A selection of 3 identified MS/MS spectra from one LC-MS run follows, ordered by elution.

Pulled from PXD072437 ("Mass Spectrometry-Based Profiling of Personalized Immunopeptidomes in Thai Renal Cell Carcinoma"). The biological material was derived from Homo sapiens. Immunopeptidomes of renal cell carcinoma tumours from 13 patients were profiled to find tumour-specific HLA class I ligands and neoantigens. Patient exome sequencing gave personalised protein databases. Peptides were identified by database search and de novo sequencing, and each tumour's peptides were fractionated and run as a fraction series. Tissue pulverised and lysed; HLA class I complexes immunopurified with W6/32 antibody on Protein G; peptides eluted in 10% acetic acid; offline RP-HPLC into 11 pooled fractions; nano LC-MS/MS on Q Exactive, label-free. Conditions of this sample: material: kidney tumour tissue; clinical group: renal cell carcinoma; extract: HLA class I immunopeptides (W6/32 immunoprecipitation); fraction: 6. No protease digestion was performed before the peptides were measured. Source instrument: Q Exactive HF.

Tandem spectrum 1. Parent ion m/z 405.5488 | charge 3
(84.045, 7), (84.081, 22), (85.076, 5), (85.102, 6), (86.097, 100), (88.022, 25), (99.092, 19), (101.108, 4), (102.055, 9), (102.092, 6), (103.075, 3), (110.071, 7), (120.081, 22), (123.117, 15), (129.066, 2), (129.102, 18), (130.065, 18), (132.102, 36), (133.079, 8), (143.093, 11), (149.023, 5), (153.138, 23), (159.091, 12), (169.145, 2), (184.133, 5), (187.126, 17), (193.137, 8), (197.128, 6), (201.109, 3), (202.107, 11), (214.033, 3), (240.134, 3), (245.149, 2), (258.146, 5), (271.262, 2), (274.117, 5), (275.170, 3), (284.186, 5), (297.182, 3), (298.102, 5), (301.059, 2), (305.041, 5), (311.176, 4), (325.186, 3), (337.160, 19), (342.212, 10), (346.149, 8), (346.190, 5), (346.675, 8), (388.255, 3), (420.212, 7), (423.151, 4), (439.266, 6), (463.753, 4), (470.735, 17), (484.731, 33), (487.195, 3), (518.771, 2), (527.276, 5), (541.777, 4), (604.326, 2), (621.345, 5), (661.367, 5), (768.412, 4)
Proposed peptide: KQLNHFWEI
Confidence: 90%
Precursor neutral mass: 1213.625 Da
Peak labels: y1 at 132.102; b5 at 621.345; b5++ at 311.176; b6 at 768.412; y7-H2O++ at 470.735; b2-NH3 at 240.134; b2-H2O++ at 120.081; b5-NH3 at 604.326; a1 at 101.108; immonium E-H2O at 84.045; immonium K-NH3 at 84.081; immonium L/I at 86.097; immonium E at 102.055; immonium H at 110.071; immonium W at 159.091

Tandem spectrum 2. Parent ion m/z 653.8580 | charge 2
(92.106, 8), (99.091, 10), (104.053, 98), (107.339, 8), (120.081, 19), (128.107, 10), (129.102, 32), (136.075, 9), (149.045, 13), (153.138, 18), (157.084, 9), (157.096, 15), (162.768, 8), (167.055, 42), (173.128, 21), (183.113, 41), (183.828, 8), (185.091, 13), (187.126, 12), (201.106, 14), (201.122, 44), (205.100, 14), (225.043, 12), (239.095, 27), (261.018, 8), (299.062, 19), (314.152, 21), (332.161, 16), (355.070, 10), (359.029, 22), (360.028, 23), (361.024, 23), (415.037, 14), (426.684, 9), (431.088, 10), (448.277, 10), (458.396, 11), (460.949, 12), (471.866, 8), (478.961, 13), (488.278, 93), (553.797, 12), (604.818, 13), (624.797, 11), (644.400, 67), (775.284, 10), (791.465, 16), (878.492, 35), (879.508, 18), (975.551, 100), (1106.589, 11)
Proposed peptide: VTMPSFPVSTLK
Confidence: 98%
Precursor neutral mass: 1305.701 Da
Peak labels: y4 at 448.277; y6 at 644.400; y7 at 791.465; y8 at 878.492; y9 at 975.551; y9++ at 488.278; y10 at 1106.589; y10++ at 553.797; b2 at 201.122; b3 at 332.161; y1-H2O at 129.102; b2-H2O at 183.113; b3-H2O at 314.152; a2 at 173.128; int PS-CO at 157.096; int PS at 185.091; immonium M at 104.053; immonium F at 120.081

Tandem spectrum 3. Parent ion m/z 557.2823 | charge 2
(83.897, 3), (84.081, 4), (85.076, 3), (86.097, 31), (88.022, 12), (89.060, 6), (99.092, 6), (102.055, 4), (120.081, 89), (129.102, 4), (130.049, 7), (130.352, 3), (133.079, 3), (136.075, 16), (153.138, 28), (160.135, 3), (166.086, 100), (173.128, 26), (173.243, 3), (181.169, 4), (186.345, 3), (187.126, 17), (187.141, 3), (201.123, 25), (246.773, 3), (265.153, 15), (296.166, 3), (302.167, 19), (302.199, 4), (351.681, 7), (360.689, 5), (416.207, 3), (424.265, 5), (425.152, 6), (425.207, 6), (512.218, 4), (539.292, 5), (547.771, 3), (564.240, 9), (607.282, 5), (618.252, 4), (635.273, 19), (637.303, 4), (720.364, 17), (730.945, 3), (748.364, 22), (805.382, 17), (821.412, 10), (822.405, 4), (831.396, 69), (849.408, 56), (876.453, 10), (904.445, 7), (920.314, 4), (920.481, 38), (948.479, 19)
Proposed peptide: (+42.01)-SYDRAITVF
Confidence: 90%
Precursor neutral mass: 1112.550 Da
Peak labels: y1 at 166.086; y2 at 265.153; b1 at 130.049; b4 at 564.240; b5 at 635.273; b6 at 748.364; b7 at 849.408; b7++ at 425.207; b8 at 948.479; b5-NH3 at 618.252; b7-H2O at 831.396; a1 at 102.055; a5 at 607.282; a6 at 720.364; a7 at 821.412; a8 at 920.481; int TV-CO at 173.128; int TV at 201.123; immonium L/I at 86.097; immonium F at 120.081; immonium Y at 136.075